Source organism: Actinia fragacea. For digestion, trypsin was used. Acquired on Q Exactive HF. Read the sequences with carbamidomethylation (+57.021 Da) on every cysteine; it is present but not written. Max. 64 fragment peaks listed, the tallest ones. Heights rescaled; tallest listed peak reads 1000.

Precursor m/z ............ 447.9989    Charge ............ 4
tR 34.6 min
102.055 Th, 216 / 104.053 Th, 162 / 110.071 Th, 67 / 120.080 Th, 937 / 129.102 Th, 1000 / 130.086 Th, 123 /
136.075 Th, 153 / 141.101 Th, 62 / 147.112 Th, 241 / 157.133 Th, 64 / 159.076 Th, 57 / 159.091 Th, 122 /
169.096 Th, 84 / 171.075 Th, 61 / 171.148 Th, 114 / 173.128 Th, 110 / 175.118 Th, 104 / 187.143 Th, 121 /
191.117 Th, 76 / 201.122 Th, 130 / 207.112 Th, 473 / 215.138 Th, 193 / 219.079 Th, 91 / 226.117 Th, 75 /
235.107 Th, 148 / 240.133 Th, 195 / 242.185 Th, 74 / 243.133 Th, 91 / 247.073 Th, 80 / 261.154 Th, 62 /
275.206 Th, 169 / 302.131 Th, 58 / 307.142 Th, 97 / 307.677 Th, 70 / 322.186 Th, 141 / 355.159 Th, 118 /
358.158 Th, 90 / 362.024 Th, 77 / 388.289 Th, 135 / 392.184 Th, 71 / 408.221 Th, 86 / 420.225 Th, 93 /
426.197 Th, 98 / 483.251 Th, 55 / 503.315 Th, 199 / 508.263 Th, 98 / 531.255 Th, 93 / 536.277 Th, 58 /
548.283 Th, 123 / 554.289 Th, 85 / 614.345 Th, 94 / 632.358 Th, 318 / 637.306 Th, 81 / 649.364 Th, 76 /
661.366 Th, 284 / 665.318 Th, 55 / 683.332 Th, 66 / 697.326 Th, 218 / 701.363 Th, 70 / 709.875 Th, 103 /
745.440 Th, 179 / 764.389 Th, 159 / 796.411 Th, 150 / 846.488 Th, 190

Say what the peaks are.
  147.112 y1 +K
  275.206 y2 +K
  388.289 y3 +I
  503.315 y4 +D
  632.358 y5 +E
  745.440 y6 +L
  846.488 y7 +T
  709.875 y13 2+
  243.133 b2 +IE
  796.411 b8
  129.102 y1-H2O
  130.086 y1-NH3
  614.345 y5-H2O
  307.677 y5-H2O 2+
  701.363 y13-NH3 2+
  261.154 b5-H2O 2+
  215.138 a2
  226.117 internal PAG
  355.159 internal PAGE
  358.158 internal LED
  426.197 internal PAGEA
  102.055 E immonium
  120.080 F immonium

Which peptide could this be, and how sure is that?
IEKPAGEAFTLEDIKK
Confidence: near certain
Other contenders: nothing close

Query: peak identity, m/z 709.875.
The identity of the m/z 709.875 peak is y13 2+: the last 13 residues (PAGEAFTLEDIKK), charge 2+.

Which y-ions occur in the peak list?
y1, y2, y3, y4, y5, y6, y7 and y13.